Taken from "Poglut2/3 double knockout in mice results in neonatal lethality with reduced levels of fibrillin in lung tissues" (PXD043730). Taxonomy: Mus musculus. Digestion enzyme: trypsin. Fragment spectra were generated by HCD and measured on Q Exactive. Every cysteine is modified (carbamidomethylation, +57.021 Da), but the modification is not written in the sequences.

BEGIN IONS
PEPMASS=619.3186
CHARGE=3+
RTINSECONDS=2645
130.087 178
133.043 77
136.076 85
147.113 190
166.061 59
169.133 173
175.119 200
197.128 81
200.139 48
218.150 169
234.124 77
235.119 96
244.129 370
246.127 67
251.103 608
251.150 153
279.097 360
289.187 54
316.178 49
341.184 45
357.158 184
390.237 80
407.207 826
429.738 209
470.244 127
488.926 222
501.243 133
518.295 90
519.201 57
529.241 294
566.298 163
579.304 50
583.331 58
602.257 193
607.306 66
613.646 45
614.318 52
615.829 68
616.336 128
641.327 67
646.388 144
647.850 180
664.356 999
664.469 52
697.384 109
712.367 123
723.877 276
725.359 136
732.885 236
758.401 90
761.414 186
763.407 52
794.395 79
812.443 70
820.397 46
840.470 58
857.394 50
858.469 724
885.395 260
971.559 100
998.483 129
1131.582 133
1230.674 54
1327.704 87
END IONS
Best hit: DYIHPVCLPDKQTAAK
Confidence: 99%
Modified residues: only the fixed ones
Mass error: +2.2 ppm
Bond coverage: 14 of 15
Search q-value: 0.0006
Organism: Bos taurus
Neutral mass: 1854.934 Da
Termini: one end was not made by the enzyme
Residues the ladder does not order: D1-Y2
Interpreted peaks: 130.09 y1-NH3; 133.04 imm C(cam); 136.08 imm Y; 147.11 y1; 169.13 internal PV-CO; 197.13 internal PV; 200.14 y2-H2O; 218.15 y2; 235.12 internal HP; 244.13 internal DK; 251.10 a2; 251.15 internal IH; 279.10 b2; 289.19 y3; 341.18 internal PDK; 357.16 internal PVC; 390.24 y4; 429.74 y8 2+; 470.24 internal PVCL; 488.93 y13 3+; 501.24 a4; 518.30 y5; 529.24 b4; 566.30 y10 2+; 613.65 precursor-NH3 3+; 615.83 y11 2+; 641.33 internal PDKQTA; 646.39 y6; 664.36 y12 2+; 723.88 y13-H2O 2+; 725.36 b6; 732.89 y13 2+; 761.41 y7; 857.39 a7; 858.47 y8; 885.40 b7; 971.56 y9; 998.48 b8; 1131.58 y10; 1327.70 y12